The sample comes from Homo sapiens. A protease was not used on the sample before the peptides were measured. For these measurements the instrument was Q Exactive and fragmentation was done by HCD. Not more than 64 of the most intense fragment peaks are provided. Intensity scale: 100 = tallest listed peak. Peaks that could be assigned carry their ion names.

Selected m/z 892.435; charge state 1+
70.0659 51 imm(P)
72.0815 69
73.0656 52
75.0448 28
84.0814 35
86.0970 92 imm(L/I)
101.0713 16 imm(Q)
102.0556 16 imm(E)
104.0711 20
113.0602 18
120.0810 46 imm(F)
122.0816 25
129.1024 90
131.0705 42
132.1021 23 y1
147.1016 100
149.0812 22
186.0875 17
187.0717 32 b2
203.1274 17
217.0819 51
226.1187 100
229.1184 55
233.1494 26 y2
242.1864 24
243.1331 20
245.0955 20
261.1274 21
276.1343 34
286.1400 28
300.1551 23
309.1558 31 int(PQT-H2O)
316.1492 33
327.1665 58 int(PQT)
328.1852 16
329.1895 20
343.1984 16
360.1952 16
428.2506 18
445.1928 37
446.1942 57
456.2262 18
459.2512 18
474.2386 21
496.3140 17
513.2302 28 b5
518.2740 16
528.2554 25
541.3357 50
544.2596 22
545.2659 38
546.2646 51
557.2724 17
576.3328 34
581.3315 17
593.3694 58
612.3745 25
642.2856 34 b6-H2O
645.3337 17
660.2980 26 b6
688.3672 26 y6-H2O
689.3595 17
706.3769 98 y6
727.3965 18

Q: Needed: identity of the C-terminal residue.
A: Leucine or isoleucine, i.e. L/I.

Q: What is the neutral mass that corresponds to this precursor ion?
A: 891.428 Da [(m/z − 1.00728) × 1].

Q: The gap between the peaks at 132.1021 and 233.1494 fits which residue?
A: A gap of 101.0473 fits threonine (T), residue mass 101.0477.

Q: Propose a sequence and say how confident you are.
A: GEPQTFTL
Estimated confidence: probable
Lower-ranked matches: n/a

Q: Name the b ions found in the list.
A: b2, b5 and b6.

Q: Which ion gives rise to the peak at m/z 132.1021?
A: m/z 132.1021 = y1; the last residue (L), charge 1+.

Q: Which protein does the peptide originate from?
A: Integrin beta-1 (ITGB1, P05556), residues 126 to 133.